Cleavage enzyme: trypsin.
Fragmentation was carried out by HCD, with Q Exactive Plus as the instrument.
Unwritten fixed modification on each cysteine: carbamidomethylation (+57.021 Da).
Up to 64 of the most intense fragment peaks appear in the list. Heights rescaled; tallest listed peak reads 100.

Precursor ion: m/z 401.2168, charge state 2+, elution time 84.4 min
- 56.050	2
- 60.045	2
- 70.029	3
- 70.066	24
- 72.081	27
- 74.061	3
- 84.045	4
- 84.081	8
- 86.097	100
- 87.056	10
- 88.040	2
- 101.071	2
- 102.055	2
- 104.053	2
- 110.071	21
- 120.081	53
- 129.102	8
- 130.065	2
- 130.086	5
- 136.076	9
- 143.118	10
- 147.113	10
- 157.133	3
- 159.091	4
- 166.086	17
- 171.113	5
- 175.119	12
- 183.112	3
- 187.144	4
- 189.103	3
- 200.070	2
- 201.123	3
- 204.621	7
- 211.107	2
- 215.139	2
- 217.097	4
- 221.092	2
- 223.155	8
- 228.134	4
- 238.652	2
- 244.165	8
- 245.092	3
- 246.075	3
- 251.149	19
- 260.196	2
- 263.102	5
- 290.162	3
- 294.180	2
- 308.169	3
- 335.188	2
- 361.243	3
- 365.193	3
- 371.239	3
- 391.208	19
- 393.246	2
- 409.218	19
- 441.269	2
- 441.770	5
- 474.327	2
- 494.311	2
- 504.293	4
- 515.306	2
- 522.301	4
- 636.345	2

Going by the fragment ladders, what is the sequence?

With m/z 401.2168 and charge 2+, the precursor has a neutral mass of 800.419 Da.

The b series goes from the N-terminus, and its starting value is a proton (1.007):
b2 251.149: +250.142 = a gap that may be H + L/I (this step gives no order)
b3 308.169: +57.020 = G
b4 409.218: +101.049 = T
b5 522.301: +113.083 = L/I
b6 636.345: +114.044 = N
Between the last b ion and the whole peptide (MH+ - H2O): 147.07 = F

Partial sequence: {250.142}GTLNF. Mass does not tell L from I, so L stands for either.

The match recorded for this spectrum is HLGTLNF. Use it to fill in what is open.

250.142: HL, 250.143 by calculation
Whole peptide: calculated 800.418 Da, measured 800.419.

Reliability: 95%
Assigned peaks:
y1 166.09
b2 251.15
b3 308.17
b4 409.22
b5 522.30
b6 636.35
y2-NH3 263.10
b3-H2O 290.16
b4-H2O 391.21
b5-H2O 504.29
a2 223.16
internal LG-CO 143.12
internal LG 171.11
internal TL-CO 187.14
internal TL 215.14
internal LN 228.13
T immonium 74.06
L/I immonium 86.10
N immonium 87.06
H immonium 110.07
F immonium 120.08